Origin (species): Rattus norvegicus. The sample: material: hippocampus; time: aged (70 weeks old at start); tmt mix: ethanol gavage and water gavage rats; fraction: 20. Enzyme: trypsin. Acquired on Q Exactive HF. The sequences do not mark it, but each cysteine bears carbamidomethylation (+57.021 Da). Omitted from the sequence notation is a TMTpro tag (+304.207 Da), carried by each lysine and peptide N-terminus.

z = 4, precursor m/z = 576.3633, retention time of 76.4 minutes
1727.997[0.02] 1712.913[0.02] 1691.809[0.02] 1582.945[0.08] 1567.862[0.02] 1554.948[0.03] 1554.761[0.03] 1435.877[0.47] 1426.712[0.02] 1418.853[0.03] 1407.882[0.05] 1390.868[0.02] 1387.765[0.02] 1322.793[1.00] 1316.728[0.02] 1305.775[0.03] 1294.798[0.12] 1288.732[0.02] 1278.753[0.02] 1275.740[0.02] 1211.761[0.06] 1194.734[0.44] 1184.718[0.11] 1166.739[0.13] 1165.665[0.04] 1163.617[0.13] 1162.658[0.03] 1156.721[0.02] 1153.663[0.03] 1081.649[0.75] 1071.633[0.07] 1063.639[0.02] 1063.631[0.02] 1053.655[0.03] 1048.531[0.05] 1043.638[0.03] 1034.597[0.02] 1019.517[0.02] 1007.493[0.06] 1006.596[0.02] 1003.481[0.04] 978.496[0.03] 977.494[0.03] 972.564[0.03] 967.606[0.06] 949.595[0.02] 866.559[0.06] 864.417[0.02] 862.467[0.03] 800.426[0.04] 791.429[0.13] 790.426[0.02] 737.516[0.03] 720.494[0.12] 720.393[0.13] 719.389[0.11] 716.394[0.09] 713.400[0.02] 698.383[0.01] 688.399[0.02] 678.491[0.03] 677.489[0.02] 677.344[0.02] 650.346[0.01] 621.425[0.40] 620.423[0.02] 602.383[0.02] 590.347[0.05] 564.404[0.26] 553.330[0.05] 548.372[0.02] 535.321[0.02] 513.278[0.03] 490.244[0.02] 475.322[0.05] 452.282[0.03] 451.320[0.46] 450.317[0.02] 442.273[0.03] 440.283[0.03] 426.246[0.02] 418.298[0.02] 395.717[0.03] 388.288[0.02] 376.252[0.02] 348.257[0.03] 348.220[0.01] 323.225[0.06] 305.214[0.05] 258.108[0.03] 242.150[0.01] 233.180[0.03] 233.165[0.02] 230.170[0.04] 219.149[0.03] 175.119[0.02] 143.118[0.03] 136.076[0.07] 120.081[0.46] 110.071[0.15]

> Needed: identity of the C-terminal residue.
The residue is lysine (K).

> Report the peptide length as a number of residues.
Residues: 12.

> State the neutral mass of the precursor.
Neutral mass = 4 × (m/z − 1.00728) = 2301.424 Da.

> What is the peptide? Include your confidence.
KETNIQLFVGLK
Probability correct: 0.99

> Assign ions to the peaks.
mz,ion
451.320,y(1)
564.404,y(2)
621.425,y(3)
720.494,y(4)
737.516,b(1)
866.559,b(2)
967.606,b(3)
1081.649,b(4)
1194.734,b(5)
1322.793,b(6)
1435.877,b(7)
1582.945,b(8)
949.595,b(3)-H2O
1063.639,b(4)-H2O
1305.775,b(6)-NH3
1418.853,b(7)-NH3
1053.655,a(4)
1166.739,a(5)
1294.798,a(6)
1407.882,a(7)
1554.948,a(8)
242.150,internal-IQ
120.081,immonium F
305.214,cleaved tag

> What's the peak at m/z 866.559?
Peak m/z 866.559 -> b(2): the first 2 residues (KE), charge 1+.

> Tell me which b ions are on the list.
b1, b2, b3, b4, b5, b6, b7 and b8.